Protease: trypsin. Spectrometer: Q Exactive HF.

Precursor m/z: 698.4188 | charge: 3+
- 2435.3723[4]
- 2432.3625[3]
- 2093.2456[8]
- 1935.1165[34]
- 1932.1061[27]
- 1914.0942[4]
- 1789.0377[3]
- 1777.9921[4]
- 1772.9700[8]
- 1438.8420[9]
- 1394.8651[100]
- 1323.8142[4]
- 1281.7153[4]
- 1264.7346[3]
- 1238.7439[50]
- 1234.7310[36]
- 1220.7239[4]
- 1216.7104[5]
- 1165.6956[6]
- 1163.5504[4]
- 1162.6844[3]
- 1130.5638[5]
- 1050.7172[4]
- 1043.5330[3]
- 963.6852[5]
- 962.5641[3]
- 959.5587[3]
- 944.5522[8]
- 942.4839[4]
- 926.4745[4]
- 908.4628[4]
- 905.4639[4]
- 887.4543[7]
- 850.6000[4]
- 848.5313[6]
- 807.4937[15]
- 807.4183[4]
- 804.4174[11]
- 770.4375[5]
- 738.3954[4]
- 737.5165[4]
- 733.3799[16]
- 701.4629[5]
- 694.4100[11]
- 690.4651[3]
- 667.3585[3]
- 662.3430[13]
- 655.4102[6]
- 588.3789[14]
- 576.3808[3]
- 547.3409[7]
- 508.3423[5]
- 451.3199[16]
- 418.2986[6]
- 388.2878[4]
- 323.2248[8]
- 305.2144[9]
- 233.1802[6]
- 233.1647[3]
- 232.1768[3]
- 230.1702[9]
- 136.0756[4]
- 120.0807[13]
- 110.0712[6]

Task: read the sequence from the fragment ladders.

Given a precursor m/z of 698.4188 and a charge of 3+, the neutral mass equals 2092.235 Da.

Series: y; read from: C-terminus; start: water plus a proton (19.018):
y1 451.3199: +432.3021 = K(+304.21)
y2 508.3423: +57.0224 = G
y3 655.4102: +147.0679 = F
y4 770.4375: +115.0273 = D
y6 942.4839: +172.0464 = perhaps D + G (order unknown)
y7 1043.5330: +101.0491 = T
y8 1130.5638: +87.0308 = S
Delta (MH+ - last y): 962.68 = a gap that this step does not resolve

We read the b series from the N-terminus, starting from a proton (1.007):
b1 737.5165: +736.5092 = K(+304.21) with the terminal +304.21
b2 850.6000: +113.0835 = L/I
b3 963.6852: +113.0852 = L/I
b4 1050.7172: +87.0320 = S
b? 1323.8142: +273.0970 = perhaps C(+57.02) + L/I, or S + W (order unknown)
b? 1438.8420: +115.0278 = D
Last b ion to whole peptide (MH+, less water): 636.39 = a gap that this step does not resolve

Combined: [TMTpro]-K[TMTpro]LLST(172.0464 Da)DFGK[TMTpro]. These steps give only the mass of each gap. L stands for leucine or isoleucine, which have the same mass.

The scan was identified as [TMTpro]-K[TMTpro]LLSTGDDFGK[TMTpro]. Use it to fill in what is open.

- GD: calculated 172.048, observed 172.0464
The peptide's calculated mass is 2092.235 Da.

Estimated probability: 99%
Peak labels:
* 120.08 = imm(F)
* 305.21 = cleaved tag
* 451.32 = y1
* 508.34 = y2
* 576.38 = b5(2+)
* 655.41 = y3
* 737.52 = b1
* 770.44 = y4
* 850.60 = b2
* 942.48 = y6
* 963.69 = b3
* 1043.53 = y7
* 1050.72 = b4
* 1130.56 = y8
* 1323.81 = b7
* 1438.84 = b8
* 2093.25 = prec